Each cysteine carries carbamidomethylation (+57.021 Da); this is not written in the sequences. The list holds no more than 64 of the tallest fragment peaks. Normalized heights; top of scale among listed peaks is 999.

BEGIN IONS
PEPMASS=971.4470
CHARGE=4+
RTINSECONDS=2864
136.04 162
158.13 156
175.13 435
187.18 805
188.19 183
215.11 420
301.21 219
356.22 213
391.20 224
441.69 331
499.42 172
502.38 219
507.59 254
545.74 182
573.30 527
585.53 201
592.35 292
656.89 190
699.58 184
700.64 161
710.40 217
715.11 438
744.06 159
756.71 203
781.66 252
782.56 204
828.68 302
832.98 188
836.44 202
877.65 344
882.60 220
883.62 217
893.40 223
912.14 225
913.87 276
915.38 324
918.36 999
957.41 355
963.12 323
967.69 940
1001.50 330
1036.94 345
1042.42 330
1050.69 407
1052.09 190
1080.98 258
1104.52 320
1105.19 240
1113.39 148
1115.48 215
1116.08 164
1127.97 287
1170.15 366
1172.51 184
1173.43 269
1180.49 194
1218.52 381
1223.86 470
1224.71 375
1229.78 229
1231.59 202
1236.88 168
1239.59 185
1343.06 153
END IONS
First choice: TIYEHDRVPAGWNDESGSDRTADGNAADTAHALVDR
P(correct): 0.99
Mods: none
Formula: C161H244N52O61
Calculated monoisotopic mass: 3881.7589 Da
Precursor error: -0.0 ppm
Backbone bonds with an ion: 15 of 35
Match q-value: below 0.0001
Source protein: Fatty acid synthase (MSMEI_4637, I7GCU8)
Species: Mycolicibacterium smegmatis
Measured neutral mass: 3881.759 Da
Assigned peaks: y1 at 175.13, y4 at 502.38, y5 at 573.30, y6 at 710.40, y7 at 781.66, y7^2 at 391.20, y8 at 882.60, y8^2 at 441.69, y9^2 at 499.42, y21^2 at 1050.69, y22^2 at 1115.48, y23^2 at 1172.51, y28^3 at 957.41, y30^3 at 1042.42, y34^3 at 1223.86, b2 at 215.11, b7 at 915.38, b11 at 1239.59, b27^3 at 963.12, b28^3 at 1001.50, b31^3 at 1104.52, b32^3 at 1127.97, y1-NH3 at 158.13, a2 at 187.18, b24^3 or y17^2 at 877.65, y24^2 or b22^2 at 1229.78, imm Y at 136.04

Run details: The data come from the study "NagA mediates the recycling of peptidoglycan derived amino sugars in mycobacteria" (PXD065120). Sample organism: Mycolicibacterium smegmatis. Experimental condition: material: whole cells; medium: Middlebrook 7H9; time: mid-exponential phase (OD600 0.8); genotype: wild type. The protease here was trypsin. Instrument | Orbitrap Fusion. MS2 resolution: low (0.5 m/z tolerance).